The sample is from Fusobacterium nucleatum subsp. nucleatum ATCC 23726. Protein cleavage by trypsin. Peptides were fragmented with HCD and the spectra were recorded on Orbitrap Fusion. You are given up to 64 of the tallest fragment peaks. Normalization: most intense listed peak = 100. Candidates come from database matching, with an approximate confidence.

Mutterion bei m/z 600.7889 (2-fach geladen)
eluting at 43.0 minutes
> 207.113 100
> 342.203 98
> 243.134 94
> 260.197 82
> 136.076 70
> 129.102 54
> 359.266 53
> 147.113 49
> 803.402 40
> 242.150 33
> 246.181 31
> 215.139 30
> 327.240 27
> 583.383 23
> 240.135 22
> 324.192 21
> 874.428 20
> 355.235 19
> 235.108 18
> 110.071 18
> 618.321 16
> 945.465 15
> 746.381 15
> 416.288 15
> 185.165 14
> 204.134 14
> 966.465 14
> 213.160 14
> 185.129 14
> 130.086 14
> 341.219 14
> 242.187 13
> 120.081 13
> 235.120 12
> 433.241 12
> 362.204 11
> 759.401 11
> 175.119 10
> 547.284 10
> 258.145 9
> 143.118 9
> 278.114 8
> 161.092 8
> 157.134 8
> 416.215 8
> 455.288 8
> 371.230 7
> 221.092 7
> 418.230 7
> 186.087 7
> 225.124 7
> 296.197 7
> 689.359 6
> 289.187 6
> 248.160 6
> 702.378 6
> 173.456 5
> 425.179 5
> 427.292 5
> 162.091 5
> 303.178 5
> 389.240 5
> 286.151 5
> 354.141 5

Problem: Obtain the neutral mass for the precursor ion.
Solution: 1199.563 Da, which is the difference m/z − 1.00728 multiplied by 2.

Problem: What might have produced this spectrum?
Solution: SFYGGAANANTK - high

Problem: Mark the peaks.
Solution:
207.113,a2
136.076,imm Y
129.102,y1-H2O
147.113,y1
803.402,y9
235.108,b2
618.321,y6
746.381,y8
966.465,y10
130.086,y1-NH3
120.081,imm F
433.241,y4
362.204,y3
547.284,y5
278.114,int. YGG
416.215,y4-NH3
186.087,int. GGA
689.359,y7
248.160,y2